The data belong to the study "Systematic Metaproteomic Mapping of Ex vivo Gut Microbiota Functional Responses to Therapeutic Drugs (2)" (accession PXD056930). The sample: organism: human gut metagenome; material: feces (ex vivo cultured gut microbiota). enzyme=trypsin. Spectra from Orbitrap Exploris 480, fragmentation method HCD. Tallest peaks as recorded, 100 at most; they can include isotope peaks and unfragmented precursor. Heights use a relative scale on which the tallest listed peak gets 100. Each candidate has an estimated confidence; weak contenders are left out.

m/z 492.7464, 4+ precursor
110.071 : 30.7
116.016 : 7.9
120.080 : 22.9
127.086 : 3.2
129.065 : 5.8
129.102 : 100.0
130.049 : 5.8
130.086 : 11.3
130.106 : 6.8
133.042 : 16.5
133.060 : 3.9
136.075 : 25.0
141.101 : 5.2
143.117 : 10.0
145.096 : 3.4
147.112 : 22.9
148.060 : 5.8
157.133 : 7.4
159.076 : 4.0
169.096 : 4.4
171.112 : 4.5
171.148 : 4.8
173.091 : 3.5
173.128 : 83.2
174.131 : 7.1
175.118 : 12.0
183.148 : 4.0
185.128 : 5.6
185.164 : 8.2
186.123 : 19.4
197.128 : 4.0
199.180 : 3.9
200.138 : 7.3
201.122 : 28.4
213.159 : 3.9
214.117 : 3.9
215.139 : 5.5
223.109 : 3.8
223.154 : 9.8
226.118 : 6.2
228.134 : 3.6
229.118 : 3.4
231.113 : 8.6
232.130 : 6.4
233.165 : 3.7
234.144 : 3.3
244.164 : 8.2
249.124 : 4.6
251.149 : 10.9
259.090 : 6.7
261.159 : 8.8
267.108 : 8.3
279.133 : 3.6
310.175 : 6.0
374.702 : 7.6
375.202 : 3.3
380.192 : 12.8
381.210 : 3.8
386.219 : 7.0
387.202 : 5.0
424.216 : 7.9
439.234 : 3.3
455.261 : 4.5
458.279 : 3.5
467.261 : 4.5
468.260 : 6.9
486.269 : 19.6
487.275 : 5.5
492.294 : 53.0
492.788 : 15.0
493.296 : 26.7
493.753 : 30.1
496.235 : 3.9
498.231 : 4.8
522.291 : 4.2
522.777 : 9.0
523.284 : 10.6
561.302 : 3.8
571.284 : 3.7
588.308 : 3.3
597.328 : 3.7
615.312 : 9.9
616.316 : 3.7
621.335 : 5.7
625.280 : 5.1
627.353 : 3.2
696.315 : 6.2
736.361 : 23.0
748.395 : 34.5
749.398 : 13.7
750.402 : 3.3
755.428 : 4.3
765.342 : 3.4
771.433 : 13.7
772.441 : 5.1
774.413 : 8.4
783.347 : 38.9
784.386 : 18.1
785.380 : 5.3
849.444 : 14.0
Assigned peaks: y1 = 147.112 | y2 = 310.175 | y3 = 424.216 | y4 = 523.284 | y6 = 748.395 | y6++ = 374.702 | y8++ = 467.261 | y10++ = 588.308 | y1-H2O = 129.102 | y1-NH3 = 130.086 | y9-NH3++ = 522.777 | b3-H2O = 387.202 | b4-H2O = 486.269 | b5-H2O = 615.312 | a2 = 249.124 | immonium F = 120.080 | immonium C(cam) = 133.042 | immonium Y = 136.075 | y1-H2O isotope = 130.106 | y6++ isotope = 375.202 | b4-H2O isotope = 487.275 | b5-H2O isotope = 616.316 | y6 isotope = 749.398 | y6 2nd isotope = 750.402
Proposed sequence: EFKVEC[Carbamidomethyl]NQGKPQVNYK
Match confidence: strong, 90%
Alternative assignments: none
Modifications: carbamidomethylation on C6 | Chemical formula: C86H134N24O27S | Monoisotopic mass: 1966.9571 Da | Precursor error: -0.3 ppm | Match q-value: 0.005 | Precursor neutral mass: 1966.956 Da